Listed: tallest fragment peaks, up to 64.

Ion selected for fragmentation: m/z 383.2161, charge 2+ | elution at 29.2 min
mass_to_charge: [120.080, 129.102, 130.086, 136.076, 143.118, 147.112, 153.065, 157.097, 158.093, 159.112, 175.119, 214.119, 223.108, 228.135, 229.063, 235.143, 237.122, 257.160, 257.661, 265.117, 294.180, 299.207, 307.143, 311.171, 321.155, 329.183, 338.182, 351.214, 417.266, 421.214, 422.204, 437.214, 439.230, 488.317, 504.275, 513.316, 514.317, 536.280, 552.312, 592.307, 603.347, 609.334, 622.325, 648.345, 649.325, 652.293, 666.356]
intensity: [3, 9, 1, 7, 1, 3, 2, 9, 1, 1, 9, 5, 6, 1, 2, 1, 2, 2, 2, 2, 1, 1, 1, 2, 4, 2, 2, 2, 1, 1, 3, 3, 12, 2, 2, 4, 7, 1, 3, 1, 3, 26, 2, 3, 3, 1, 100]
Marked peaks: 175.12 [y1], 338.18 [y2], 439.23 [y3], 552.31 [y4], 609.33 [y5], 666.36 [y6], 157.10 [b2], 214.12 [b3], 158.09 [y1-NH3], 321.16 [y2-NH3], 422.20 [y3-NH3], 592.31 [y5-NH3], 648.35 [y6-H2O], 649.33 [y6-NH3], 129.10 [a2], 228.14 [internal GGL], 237.12 [internal TY-CO], 265.12 [internal TY], 329.18 [internal GGLT], 136.08 [imm Y]
Peptide call: VGGLTYR
Certainty: 0.99
Chemical formula: C34H56N10O10
Theoretical neutral mass: 764.4181 Da
Share of listed intensity explained: 78%
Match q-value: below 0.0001
Precursor neutral mass: 764.418 Da
Residues the ladder does not order: none

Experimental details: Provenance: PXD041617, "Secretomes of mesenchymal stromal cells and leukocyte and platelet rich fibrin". Source species: Homo sapiens. Recorded for this sample: material: L-PRF conditioned medium; extract: conditioned medium, 3 kDa ultrafiltration. Enzymatic digestion was performed using trypsin. Fragmentation by HCD; spectra measured on LTQ Orbitrap Elite.